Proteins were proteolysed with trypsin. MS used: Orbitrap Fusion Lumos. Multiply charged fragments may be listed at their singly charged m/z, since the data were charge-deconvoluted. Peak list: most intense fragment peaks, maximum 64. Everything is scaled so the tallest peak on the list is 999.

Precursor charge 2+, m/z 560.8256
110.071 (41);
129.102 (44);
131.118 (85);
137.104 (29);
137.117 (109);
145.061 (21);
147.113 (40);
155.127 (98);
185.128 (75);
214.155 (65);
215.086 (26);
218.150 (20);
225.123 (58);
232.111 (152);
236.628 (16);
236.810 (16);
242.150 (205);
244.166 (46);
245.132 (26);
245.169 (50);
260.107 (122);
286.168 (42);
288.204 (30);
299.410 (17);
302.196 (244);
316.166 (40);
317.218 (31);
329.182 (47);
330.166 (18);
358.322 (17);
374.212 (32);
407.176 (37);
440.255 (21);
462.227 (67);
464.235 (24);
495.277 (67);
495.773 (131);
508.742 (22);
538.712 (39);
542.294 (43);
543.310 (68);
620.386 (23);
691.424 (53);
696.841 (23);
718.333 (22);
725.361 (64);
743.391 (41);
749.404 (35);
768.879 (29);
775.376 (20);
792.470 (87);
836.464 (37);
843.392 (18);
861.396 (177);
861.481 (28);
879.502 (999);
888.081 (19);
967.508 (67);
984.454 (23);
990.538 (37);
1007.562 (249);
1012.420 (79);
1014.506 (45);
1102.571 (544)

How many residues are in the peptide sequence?
The peptide is 10 residues long.

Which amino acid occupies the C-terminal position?
That is lysine (K).

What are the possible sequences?
IQSTALR[Label:13C(6)15N(4)]GEK[Label:13C(6)15N(2)] - near certain

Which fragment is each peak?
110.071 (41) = ?;
129.102 (44) = ?;
131.118 (85) = ?;
137.104 (29) = ?;
137.117 (109) = y1-H2O;
145.061 (21) = ?;
147.113 (40) = ?;
155.127 (98) = y1;
185.128 (75) = int. AL;
214.155 (65) = a2;
215.086 (26) = ?;
218.150 (20) = ?;
225.123 (58) = b2-NH3;
232.111 (152) = ?;
236.628 (16) = ?;
236.810 (16) = ?;
242.150 (205) = b2;
244.166 (46) = ?;
245.132 (26) = ?;
245.169 (50) = ?;
260.107 (122) = ?;
286.168 (42) = ?;
288.204 (30) = ?;
299.410 (17) = ?;
302.196 (244) = ?;
316.166 (40) = ?;
317.218 (31) = ?;
329.182 (47) = b3;
330.166 (18) = ?;
358.322 (17) = ?;
374.212 (32) = ?;
407.176 (37) = ?;
440.255 (21) = y8 2+;
462.227 (67) = ?;
464.235 (24) = ?;
495.277 (67) = y9-H2O 2+;
495.773 (131) = y9-NH3 2+;
508.742 (22) = ?;
538.712 (39) = ?;
542.294 (43) = ?;
543.310 (68) = ?;
620.386 (23) = y5;
691.424 (53) = y6;
696.841 (23) = ?;
718.333 (22) = ?;
725.361 (64) = ?;
743.391 (41) = ?;
749.404 (35) = ?;
768.879 (29) = ?;
775.376 (20) = ?;
792.470 (87) = y7;
836.464 (37) = ?;
843.392 (18) = ?;
861.396 (177) = ?;
861.481 (28) = ?;
879.502 (999) = y8;
888.081 (19) = ?;
967.508 (67) = ?;
984.454 (23) = ?;
990.538 (37) = y9-NH3;
1007.562 (249) = y9;
1012.420 (79) = ?;
1014.506 (45) = ?;
1102.571 (544) = ?

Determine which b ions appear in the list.
b2 and b3.

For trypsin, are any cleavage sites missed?
There are none.

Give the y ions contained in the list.
y1, y5, y6, y7, y8 and y9.

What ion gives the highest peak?
The peak at m/z 879.502 belongs to y8, i.e. the last 8 residues (STALRGEK), charge 1+.